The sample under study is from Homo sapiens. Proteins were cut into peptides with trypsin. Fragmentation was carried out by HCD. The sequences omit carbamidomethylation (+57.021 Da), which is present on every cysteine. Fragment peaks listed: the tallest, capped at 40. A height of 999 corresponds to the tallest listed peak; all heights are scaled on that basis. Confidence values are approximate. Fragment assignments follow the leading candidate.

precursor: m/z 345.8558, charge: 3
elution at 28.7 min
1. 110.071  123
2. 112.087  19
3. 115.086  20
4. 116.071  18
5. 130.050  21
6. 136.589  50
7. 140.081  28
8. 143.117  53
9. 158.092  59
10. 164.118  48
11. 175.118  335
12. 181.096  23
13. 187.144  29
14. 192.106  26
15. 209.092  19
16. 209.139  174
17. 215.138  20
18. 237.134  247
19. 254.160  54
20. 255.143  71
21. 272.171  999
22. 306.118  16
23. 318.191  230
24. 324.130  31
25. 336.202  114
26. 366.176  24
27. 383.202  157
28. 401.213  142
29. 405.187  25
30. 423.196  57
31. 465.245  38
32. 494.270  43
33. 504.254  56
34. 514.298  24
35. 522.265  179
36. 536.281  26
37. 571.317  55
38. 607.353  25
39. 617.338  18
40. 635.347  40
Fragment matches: y1 (175.118), y2 (272.171), y2^2+ (136.589), y3 (401.213), y4 (514.298), y5 (571.317), b2 (237.134), b3 (336.202), b4 (465.245), b5 (522.265), b6 (635.347), y1-NH3 (158.092), y2-H2O (254.160), y2-NH3 (255.143), y3-H2O (383.202), y3-H2O^2+ (192.106), b3-H2O (318.191), b5-H2O (504.254), b6-H2O (617.338), a2 (209.139), a5 (494.270), a6 (607.353), imm. H (110.071), imm. R-NH3 (112.087)
Candidate sequences:
1) HVVEGLEPR (prob. 99%)
Formula: C45H74N14O14
Monoisotopic mass: 1034.5509 Da
Matched intensity: 88%
Backbone bonds with an ion: 7 of 8
Taxon: Homo sapiens